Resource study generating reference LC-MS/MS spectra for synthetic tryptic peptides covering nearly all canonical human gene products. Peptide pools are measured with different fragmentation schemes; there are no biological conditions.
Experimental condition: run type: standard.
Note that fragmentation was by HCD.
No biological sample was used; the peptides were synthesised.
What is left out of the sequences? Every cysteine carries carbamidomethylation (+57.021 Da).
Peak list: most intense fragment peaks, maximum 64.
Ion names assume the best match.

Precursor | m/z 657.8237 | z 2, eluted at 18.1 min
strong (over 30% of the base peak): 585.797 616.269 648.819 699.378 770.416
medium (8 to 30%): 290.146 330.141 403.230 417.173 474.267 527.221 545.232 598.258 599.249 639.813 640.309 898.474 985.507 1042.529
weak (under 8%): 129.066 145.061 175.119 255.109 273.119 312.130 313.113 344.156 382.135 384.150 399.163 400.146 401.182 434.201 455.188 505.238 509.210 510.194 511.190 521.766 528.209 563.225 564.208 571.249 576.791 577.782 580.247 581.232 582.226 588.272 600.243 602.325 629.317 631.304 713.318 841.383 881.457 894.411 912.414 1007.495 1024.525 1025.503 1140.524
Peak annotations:
b2+: 145.061
y1+: 175.119
b3-H2O+: 255.109
b3+: 273.119
y2+: 290.146
b4-H2O+: 312.130
b4-NH3+: 313.113
b4+: 330.141
int GSQA: 344.156
b5-H2O+: 399.163
b5-NH3+: 400.146
y3+: 403.230
b5+: 417.173
y4+: 474.267
y10++: 521.766
b6-H2O+: 527.221
b6-NH3+: 528.209
b6+: 545.232
y11-H2O++: 576.791
y11++: 585.797
a7+: 588.272
b7-H2O+: 598.258
y5+: 602.325
b7+: 616.269
y12++: 629.317
prec-H2O++: 648.819
y6+: 699.378
b8+: 713.318
y7+: 770.416
b9+: 841.383
b10-H2O+: 894.411
y8+: 898.474
b10+: 912.414
y9+: 985.507
b11-H2O+: 1007.495
y10-H2O+: 1024.525
b11+: 1025.503
y10+: 1042.529
b12+: 1140.524
ID: GSQGSQAPQALDR 0.99
Modifications: none
Monoisotopic mass: 1313.6324 Da
Intensity explained: 86%
Bonds covered: 12 of 12
Observed mass: 1313.633 Da
Stretches of unproven order: none